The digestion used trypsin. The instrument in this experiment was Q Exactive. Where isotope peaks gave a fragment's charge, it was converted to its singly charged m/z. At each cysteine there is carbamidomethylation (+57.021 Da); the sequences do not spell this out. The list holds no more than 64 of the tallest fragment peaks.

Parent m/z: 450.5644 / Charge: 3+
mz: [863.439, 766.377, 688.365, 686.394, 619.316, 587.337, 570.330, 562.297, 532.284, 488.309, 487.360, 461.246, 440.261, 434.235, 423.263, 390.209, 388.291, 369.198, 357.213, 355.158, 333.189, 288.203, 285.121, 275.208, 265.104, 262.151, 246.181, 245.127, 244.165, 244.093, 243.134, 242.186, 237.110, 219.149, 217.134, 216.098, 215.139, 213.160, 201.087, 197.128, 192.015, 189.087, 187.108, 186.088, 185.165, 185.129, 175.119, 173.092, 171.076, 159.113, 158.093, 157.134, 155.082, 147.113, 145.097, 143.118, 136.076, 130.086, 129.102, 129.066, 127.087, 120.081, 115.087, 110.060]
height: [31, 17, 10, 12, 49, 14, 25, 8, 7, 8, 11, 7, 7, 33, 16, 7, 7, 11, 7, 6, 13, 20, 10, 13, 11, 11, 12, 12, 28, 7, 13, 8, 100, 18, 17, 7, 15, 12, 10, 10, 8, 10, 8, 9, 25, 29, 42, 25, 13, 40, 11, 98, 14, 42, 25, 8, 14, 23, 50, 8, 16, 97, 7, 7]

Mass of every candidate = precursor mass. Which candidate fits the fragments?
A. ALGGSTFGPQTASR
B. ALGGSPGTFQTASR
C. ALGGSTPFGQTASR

ALGGSTPFGQTASR (C). Totals of matched b and y ions: 7 for A, 6 for B and 9 for C.

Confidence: 0.99
Peak labels:
157.134 a2
120.081 Imm-F
619.316 y6
175.119 y1
434.235 y4
863.439 y8
185.129 b2
766.377 y7
333.189 y3
245.127 y2-NH3
262.151 y2
158.093 y1-NH3
562.297 y5